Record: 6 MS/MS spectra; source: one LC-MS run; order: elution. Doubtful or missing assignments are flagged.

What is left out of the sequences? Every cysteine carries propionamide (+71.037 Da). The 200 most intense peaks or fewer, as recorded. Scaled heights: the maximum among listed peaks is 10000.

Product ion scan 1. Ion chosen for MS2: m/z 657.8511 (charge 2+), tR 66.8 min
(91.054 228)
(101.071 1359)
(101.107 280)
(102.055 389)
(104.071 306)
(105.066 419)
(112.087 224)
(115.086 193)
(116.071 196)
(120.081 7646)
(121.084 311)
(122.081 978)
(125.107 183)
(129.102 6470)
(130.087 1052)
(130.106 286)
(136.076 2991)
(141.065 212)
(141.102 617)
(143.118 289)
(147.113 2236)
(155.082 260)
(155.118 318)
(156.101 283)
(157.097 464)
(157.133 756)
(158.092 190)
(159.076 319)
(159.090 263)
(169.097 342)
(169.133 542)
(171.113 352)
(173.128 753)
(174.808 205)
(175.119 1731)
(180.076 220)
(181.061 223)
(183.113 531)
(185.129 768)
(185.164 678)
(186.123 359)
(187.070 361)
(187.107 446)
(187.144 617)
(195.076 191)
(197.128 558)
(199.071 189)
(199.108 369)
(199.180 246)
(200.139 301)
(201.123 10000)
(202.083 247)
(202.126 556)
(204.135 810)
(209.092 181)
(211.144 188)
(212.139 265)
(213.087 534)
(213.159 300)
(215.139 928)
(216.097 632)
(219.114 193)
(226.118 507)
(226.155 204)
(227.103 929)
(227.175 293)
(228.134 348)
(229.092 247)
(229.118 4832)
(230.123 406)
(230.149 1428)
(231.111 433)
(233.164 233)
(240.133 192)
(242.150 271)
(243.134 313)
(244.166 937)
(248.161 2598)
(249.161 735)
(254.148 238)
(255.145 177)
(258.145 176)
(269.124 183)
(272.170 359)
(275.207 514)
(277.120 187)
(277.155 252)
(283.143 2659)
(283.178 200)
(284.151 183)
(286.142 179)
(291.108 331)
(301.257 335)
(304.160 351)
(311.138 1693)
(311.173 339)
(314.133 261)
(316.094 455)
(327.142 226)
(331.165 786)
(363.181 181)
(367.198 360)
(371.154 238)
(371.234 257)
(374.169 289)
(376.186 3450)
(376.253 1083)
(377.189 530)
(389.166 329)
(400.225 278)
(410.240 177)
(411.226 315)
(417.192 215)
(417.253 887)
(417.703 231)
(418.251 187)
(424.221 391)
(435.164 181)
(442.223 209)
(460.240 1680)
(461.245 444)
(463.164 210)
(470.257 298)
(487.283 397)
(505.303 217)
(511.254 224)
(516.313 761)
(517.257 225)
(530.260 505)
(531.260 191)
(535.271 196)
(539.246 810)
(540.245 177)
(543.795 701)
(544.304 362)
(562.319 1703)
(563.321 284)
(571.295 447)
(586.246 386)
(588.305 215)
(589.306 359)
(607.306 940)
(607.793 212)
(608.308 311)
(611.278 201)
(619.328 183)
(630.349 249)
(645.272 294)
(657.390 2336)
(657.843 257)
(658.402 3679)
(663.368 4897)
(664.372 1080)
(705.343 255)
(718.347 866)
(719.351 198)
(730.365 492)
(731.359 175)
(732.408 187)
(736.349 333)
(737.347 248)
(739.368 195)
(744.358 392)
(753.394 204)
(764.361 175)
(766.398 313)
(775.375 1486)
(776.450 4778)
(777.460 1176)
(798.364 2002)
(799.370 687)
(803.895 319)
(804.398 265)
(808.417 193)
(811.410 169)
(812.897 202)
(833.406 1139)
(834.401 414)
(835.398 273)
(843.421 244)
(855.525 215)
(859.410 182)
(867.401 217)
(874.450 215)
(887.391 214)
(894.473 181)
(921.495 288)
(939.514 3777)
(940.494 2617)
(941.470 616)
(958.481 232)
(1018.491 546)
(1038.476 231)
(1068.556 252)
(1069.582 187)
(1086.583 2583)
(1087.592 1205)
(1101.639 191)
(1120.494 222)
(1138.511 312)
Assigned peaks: 147.113: y1 +K, 275.207: y2 +K, 505.303: y4 +E(me)S, 562.319: y5 +G, 663.368: y6 +T, 776.450: y7 +I, 939.514: y8 +Y, 470.257: y8 2+, 1086.583: y9 +F, 543.795: y9 2+, 229.118: b2 +DI, 376.186: b3 +F, 539.246: b4 +Y, 129.102: y1-H2O, 130.087: y1-NH3, 487.283: y4-H2O, 544.304: y5-H2O, 921.495: y8-H2O, 201.123: a2, 511.254: a4, 141.065: int. TG-H2O, 159.076: int. TG, 187.144: int. IT-CO, 197.128: int. IT-H2O, 215.139: int. IT, 249.161: int. YI-CO, 277.155: int. YI, 283.143: int. FY-CO, 311.138: int. FY, 389.166: int. TGE(me)S, 424.221: int. IFY, 101.107: immonium K, 120.081: immonium F, 136.076: immonium Y, 121.084: immonium F M+1, 130.106: y1-H2O M+1, 202.126: a2 M+1, 230.123: b2 M+1, 377.189: b3 M+1, 540.245: b4 M+1, 563.321: y5 M+1, 664.372: y6 M+1, 777.460: y7 M+1, 1087.592: y9 M+1
Putative peptide: DIFYITGE(me)SKK, 40%; alternatively DIFYITGESK(me)K, 35%; alternatively something unlisted, 25%
The fragments leave the site open.

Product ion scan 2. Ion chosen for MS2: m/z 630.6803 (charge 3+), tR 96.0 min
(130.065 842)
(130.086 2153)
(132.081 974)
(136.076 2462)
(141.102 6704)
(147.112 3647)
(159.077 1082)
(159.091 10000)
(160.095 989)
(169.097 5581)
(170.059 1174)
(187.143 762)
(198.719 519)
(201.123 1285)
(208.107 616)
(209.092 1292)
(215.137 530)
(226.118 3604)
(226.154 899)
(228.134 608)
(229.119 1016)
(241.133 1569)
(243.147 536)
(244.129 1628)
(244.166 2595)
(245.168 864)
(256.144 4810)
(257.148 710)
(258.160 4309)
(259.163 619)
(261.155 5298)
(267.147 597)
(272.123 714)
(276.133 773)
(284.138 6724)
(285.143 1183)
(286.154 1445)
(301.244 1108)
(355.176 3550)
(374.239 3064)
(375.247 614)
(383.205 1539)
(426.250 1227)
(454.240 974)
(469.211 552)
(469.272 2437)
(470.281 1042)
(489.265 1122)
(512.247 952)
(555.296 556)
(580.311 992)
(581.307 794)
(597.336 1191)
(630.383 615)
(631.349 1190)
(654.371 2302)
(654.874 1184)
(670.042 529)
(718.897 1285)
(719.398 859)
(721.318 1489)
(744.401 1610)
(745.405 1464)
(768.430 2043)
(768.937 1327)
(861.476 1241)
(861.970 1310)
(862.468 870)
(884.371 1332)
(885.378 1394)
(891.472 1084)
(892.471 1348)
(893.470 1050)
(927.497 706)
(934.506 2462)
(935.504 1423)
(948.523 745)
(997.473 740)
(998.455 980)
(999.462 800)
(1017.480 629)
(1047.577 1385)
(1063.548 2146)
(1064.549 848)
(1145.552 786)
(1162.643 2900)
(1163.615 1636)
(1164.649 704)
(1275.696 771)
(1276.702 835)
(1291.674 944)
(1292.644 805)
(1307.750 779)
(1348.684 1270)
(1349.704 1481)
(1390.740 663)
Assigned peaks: 147.112: y1 +K, 261.155: y2 +N, 374.239: y3 +L, 489.265: y4 +D, 1307.750: y12, 654.371: y12 2+, 718.897: y13 2+ +E, 768.430: y14 2+ +V, 861.476: y15 2+ +W, 169.097: b2 +AP, 355.176: b3 +W, 454.240: b4 +V, 130.086: y1-NH3, 243.147: y2-H2O, 244.129: y2-NH3, 597.336: y11-NH3 2+, 141.102: a2, 426.250: a4, 383.205: int. PWV, 512.247: int. PWVE, 159.091: immonium W, 160.095: immonium W M+1, 654.874: y12 2+ M+1, 719.398: y13 2+ M+1, 768.937: y14 2+ M+1, 861.970: y15 2+ M+1, 862.468: y15 2+ M+2
Putative peptide: APWVEPLR(me)GPNGLDLNK, 80%; alternatively something unlisted, 20%

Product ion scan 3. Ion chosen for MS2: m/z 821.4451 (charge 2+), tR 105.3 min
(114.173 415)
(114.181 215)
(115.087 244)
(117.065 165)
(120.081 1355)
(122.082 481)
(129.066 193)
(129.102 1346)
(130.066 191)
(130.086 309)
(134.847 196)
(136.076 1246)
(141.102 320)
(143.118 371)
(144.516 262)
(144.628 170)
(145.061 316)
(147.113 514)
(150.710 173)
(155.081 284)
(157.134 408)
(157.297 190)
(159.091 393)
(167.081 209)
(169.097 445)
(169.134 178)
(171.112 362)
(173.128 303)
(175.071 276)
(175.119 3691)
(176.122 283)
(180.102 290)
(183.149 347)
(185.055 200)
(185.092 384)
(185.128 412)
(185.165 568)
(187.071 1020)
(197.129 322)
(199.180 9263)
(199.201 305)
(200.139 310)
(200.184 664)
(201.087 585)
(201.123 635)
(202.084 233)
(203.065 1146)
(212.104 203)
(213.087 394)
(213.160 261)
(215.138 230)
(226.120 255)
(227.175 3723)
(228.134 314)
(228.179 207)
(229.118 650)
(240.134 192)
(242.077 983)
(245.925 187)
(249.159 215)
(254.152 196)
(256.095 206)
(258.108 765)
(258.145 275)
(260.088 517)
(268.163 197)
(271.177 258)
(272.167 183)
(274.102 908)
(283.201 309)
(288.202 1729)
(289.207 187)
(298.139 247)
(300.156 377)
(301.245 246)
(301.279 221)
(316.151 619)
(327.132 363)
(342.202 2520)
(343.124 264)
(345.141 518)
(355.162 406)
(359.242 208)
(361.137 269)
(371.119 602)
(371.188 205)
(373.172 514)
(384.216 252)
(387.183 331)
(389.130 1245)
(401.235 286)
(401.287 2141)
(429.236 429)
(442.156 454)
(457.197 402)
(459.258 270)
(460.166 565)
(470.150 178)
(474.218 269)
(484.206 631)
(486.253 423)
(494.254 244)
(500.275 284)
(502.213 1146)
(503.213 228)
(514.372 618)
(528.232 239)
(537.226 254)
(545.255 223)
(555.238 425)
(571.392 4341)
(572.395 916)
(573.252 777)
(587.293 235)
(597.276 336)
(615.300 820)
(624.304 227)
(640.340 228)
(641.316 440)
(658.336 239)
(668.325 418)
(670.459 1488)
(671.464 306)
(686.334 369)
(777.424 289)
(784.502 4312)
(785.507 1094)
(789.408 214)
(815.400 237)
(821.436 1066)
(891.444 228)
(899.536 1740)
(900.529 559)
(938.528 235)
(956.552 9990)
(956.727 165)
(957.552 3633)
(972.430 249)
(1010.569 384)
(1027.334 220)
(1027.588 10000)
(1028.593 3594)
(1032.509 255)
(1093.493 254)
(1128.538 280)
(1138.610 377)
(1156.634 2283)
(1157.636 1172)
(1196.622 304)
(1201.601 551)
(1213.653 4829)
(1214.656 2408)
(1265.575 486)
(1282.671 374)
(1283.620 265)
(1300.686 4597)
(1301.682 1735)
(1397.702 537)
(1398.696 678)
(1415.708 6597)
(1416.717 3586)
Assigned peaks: nothing assigned
Putative peptide: no confident match

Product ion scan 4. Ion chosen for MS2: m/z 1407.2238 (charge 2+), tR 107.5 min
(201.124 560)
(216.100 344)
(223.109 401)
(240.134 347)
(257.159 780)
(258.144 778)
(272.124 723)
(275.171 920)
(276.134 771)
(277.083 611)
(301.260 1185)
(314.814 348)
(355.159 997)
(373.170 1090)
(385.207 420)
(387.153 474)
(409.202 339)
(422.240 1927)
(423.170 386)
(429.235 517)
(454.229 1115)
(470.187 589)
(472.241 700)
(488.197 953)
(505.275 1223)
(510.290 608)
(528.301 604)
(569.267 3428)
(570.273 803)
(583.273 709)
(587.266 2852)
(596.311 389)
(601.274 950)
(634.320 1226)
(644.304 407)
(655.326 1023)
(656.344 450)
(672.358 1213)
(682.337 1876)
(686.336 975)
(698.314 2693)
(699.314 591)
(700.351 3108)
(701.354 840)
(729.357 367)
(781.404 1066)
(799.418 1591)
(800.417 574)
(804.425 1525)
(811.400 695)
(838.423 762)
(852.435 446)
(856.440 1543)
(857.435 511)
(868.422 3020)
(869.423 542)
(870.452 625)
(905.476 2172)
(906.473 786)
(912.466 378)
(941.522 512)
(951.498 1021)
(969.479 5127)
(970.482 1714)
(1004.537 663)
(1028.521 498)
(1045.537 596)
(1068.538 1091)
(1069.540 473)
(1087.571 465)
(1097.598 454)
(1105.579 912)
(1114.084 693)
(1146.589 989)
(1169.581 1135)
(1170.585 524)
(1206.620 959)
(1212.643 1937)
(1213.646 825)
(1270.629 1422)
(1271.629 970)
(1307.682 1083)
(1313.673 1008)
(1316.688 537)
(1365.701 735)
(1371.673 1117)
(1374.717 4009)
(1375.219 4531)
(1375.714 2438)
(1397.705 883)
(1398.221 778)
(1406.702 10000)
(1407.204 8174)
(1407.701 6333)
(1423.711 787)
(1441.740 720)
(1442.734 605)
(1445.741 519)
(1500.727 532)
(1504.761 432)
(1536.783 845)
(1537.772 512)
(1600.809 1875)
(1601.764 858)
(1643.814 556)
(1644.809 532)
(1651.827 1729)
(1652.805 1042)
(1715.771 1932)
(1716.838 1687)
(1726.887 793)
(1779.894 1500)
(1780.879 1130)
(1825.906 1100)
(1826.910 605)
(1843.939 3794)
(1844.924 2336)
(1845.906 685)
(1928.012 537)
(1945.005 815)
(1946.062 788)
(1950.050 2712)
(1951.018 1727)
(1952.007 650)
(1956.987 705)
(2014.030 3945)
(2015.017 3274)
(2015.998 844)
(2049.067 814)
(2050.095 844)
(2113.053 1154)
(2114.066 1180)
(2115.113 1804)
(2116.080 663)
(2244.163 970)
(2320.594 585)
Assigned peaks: 275.171: y2 +QK, 422.240: y3 +F, 569.267: y4 +M(ox), 698.314: y5 +E, 811.400: y6 +I, 868.422: y7 +G, 969.479: y8 +T, 1068.538: y9 +V, 1169.581: y10 +T, 1270.629: y11 +T, 1371.673: y12 +T, 1600.809: y14 +TQ, 1956.987: y17 +LKD, 2014.030: y18 +G, 2113.053: y19 +V, 272.124: b3 +VGD, 373.170: b4 +T, 472.241: b5 +V, 587.266: b6 +D, 700.351: b7 +I, 799.418: b8 +V, 856.440: b9 +G, 1097.598: b11 +LK, 1212.643: b12 +D, 1313.673: b13 +T, 1441.740: b14 +Q, 1843.939: b18, 1945.005: b19 +T, 2115.113: b21 +GI, 2244.163: b22 +E, 257.159: y2-H2O, 258.144: y2-NH3, 505.275: y4-CH4SO, 634.320: y5-CH4SO, 804.425: y7-CH4SO, 905.476: y8-CH4SO, 1004.537: y9-CH4SO, 1105.579: y10-CH4SO, 1307.682: y12-CH4SO, 1536.783: y14-CH4SO, 1825.906: y16-H2O, 355.159: b4-H2O, 454.229: b5-H2O, 682.337: b7-H2O, 781.404: b8-H2O, 838.423: b9-H2O, 951.498: b10-H2O, 1726.887: b17-H2O, 1928.012: b19-NH3, 1114.084: b22-NH3 2+, 672.358: a7, 1374.717: prec-CH4SO 2+, 1397.705: prec-H2O 2+, 201.124: int. TV, 276.134: int. FQ, 277.083: int. EM(ox), 385.207: int. DIVG, 423.170: int. M(ox)FQ, 429.235: int. TVDI, 570.273: y4 M+1, 699.314: y5 M+1, 701.354: b7 M+1, 800.417: b8 M+1, 869.423: y7 M+1, 906.473: y8-CH4SO M+1, 970.482: y8 M+1, 1069.540: y9 M+1, 1170.585: y10 M+1, 1213.646: b12 M+1, 1271.629: y11 M+1, 1375.219: prec-CH4SO 2+ M+1, 1375.714: prec-CH4SO 2+ M+2, 1442.734: b14 M+1, 1826.910: y16-H2O M+1, 2015.017: y18 M+1, 2114.066: y19 M+1
Putative peptide: VGDTVDIVGLKDTQTTTVTGIEM(ox)FQK at M+1, 99%
Intensity explained: 60%
Bond coverage: 21 of 25
Residues whose order the peaks leave open: V1-D3, L10-K11, Q25-K26

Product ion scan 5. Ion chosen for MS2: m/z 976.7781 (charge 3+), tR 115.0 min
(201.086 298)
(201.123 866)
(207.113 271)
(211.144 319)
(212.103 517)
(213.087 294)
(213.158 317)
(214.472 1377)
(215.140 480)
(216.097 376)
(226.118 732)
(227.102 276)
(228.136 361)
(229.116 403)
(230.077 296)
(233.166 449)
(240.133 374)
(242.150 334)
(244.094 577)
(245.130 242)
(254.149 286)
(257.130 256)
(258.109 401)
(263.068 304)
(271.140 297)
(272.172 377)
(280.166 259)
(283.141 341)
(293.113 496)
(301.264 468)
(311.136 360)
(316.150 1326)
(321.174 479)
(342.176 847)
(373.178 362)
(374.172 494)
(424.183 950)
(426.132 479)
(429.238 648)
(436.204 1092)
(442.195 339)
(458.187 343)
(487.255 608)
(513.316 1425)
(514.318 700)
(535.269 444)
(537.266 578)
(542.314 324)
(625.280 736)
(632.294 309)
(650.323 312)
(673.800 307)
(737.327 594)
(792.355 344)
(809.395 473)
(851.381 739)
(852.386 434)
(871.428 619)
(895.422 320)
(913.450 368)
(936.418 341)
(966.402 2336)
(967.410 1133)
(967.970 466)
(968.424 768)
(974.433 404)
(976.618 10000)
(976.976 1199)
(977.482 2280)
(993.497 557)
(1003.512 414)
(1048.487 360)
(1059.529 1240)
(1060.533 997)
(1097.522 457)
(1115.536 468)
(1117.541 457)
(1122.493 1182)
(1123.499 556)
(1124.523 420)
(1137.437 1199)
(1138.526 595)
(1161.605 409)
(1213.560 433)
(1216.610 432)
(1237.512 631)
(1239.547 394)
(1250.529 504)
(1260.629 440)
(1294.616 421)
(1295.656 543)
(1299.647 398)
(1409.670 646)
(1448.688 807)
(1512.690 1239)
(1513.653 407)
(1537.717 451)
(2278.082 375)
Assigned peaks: 321.174: y3 +SSK, 436.204: y4 +D, 535.269: y5 +V, 737.327: y7 +SD, 851.381: y8 +N, 966.402: y9 +D, 1122.493: y11 +GV, 1237.512: y12 +D, 316.150: b3 +SDI, 429.238: b4 +L, 542.314: b5 +L, 1117.541: b10, 1216.610: b11 +V, 632.294: y6-H2O, 1299.647: b12-H2O, 216.097: int. TGG, 244.094: int. GGE, 852.386: y8 M+1, 967.410: y9 M+1, 1123.499: y11 M+1
Putative peptide: SDILLEM(ox)ELGVTGGEEDGVDNSDVDSSK at M+2, 90%
Intensity explained: 22%
Bond coverage: 13 of 27
Residues whose order the peaks leave open: S1-I3, E6-G10, T12-E16, G18-V19, S22-D23, S26-K28

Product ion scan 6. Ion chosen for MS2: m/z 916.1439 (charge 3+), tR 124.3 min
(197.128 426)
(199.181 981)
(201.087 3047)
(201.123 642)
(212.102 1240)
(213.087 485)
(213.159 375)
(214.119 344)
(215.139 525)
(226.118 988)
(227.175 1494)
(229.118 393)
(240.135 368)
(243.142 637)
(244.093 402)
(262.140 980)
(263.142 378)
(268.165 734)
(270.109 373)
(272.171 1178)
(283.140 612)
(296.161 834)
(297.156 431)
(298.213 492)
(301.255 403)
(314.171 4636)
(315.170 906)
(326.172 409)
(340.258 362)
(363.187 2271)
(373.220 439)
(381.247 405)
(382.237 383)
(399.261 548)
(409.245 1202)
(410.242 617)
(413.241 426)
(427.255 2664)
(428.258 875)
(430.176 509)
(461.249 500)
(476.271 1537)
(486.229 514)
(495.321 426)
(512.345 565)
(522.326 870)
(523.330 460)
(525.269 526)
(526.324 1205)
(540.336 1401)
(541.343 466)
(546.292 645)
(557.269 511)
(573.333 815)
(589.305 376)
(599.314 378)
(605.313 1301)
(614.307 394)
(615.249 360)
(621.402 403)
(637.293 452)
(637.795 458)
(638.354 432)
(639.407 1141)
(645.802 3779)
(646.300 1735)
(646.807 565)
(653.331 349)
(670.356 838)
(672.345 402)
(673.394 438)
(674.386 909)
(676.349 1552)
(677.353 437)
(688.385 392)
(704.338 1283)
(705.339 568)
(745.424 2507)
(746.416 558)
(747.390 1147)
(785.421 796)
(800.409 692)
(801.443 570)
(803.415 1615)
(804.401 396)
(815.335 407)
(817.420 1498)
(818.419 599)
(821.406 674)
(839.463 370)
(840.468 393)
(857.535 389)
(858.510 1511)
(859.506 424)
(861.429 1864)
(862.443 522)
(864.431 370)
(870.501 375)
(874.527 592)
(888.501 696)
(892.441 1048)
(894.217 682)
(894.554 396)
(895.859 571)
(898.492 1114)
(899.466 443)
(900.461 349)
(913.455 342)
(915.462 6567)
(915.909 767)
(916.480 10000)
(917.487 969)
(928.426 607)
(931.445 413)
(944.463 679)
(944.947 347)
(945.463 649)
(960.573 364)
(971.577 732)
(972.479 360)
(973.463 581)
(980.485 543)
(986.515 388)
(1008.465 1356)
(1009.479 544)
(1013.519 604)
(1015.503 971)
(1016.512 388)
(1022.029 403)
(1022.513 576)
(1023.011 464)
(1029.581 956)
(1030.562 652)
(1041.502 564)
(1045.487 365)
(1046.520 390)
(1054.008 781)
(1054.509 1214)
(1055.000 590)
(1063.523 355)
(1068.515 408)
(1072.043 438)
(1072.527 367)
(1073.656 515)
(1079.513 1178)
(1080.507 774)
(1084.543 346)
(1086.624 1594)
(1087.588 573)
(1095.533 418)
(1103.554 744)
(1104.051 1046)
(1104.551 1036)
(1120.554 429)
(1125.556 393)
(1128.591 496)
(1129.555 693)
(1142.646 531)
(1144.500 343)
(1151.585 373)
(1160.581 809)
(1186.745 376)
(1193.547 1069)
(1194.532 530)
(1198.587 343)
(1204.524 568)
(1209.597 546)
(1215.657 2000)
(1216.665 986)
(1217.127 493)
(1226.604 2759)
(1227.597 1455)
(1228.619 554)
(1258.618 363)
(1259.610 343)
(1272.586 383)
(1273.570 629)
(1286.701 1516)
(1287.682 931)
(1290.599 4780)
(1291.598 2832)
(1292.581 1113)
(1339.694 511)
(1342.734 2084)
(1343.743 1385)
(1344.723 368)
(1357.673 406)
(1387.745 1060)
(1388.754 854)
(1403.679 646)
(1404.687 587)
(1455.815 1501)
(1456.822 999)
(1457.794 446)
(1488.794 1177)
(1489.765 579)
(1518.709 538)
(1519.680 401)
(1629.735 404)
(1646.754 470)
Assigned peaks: 262.140: y2 +DK, 363.187: y3 +T, 476.271: y4 +I, 605.313: y5 +E, 676.349: y6 +A, 747.390: y7 +A, 861.429: y8 +N, 1008.465: y9 +M(ox), 1193.547: y11 +NA, 1290.599: y12 +P, 645.802: y12 2+, 1403.679: y13 +L, 1518.709: y14 +D, 1646.754: y15 +Q, 1054.008: y19 2+, 201.087: b2 +EA, 314.171: b3 +I, 427.255: b4 +L, 540.336: b5 +L, 639.407: b6 +V, 1342.734: b12, 1455.815: b13 +L, 944.463: y9-CH4SO, 1015.503: y10-CH4SO, 1226.604: y12-CH4SO, 1272.586: y12-H2O, 1273.570: y12-NH3, 637.293: y12-NH3 2+, 1629.735: y15-NH3, 1045.487: y19-NH3 2+, 296.161: b3-H2O, 409.245: b4-H2O, 522.326: b5-H2O, 621.402: b6-H2O, 399.261: a4, 512.345: a5, 197.128: int. IT-H2O, 199.181: int. IL-CO, 201.123: int. DL-CO, 212.102: int. PN, 213.159: int. LV, 215.139: int. IT, 227.175: int. IL, 229.118: int. DL, 244.093: int. QD, 283.140: int. PNA, 298.213: int. AIL, 326.172: int. DLP, 340.258: int. ILL, 430.176: int. PNAM(ox), 461.249: int. FANK, 486.229: int. NKQD, 263.142: y2 M+1, 428.258: b4 M+1, 523.330: b5-H2O M+1, 541.343: b5 M+1, 637.795: y12-NH3 2+ M+1, 646.300: y12 2+ M+1, 646.807: y12 2+ M+2, 677.353: y6 M+1, 945.463: y9-CH4SO M+1, 1016.512: y10-CH4SO M+1, 1054.509: y19 2+ M+1, 1227.597: y12-CH4SO M+1, 1291.598: y12 M+1, 1343.743: b12 M+1, 1404.687: y13 M+1, 1456.822: b13 M+1
Putative peptide: EAILLVFANKQDLPNAM(ox)NAAEITDK at M+1, 99%
Intensity explained: 43%
Bond coverage: 18 of 24
Residues whose order the peaks leave open: E1-A2, F7-K10, N15-A16, D24-K25

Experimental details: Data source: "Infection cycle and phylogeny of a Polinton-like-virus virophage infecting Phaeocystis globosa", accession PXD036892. The study isolates and characterises a virophage (PgVV-14T) that co-infects the alga Phaeocystis globosa together with the giant virus PgV-14T. Proteomics was done on purified viral particles, a virophage-only lysate, and infected versus control cells at early, middle and late infection (4, 6 and 8 h). Sample conditions: method: Q Exactive HF. Cleaved with trypsin. Frag. method: HCD.